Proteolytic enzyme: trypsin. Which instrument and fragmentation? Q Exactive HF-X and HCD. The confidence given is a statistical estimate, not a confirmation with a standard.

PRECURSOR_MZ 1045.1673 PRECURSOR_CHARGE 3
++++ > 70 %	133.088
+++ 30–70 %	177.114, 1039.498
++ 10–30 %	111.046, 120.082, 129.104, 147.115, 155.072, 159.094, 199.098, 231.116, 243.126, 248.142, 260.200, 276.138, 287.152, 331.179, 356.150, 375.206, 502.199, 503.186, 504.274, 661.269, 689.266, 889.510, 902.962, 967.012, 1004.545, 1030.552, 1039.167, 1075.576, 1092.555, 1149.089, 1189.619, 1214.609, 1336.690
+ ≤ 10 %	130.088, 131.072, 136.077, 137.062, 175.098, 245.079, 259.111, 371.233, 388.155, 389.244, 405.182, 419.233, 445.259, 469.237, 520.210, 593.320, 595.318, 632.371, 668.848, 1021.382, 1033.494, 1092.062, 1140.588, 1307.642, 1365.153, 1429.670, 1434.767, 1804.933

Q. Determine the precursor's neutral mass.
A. With 1.00728 as the proton mass, (m/z − 1.00728) × 3 = 3132.480 Da.

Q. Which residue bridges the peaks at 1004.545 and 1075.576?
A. Measured gap 71.031 versus residue mass 71.037: a match to alanine (A).

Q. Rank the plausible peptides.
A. QFEDWMNSYKPEELFNADGSLKDELK, 0.99

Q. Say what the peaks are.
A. Imm-F 120.08 | y1-H2O 129.10 | y1-NH3 130.09 | Imm-Y 136.08 | y1 147.12 | Imm-W 159.09 | int. ED 245.08 | a2 248.14 | b2-NH3 259.11 | y2 260.20 | b2 276.14 | int. PEE 356.15 | y3-H2O 371.23 | int. LFN 375.21 | b3-NH3 388.16 | y3 389.24 | b3 405.18 | y8++ 445.26 | int. PEEL 469.24 | b4-H2O 502.20 | b4-NH3 503.19 | y4 504.27 | b4 520.21 | y11++ 595.32 | y5 632.37 | y12++ 668.85 | b5-NH3 689.27 | y8 889.51 | y16++ 902.96 | y17++ 967.01 | y9 1004.55 | b8-NH3 1021.38 | parent-H2O+++ 1039.17 | parent-NH3+++ 1039.50 | y10 1075.58 | y19++ 1092.06 | y19++ M+1 1092.56 | y20++ 1149.09 | y11 1189.62 | y21++ 1214.61 | y22++ 1307.64 | y12 1336.69 | y23++ 1365.15 | y24++ 1429.67 | y16 1804.93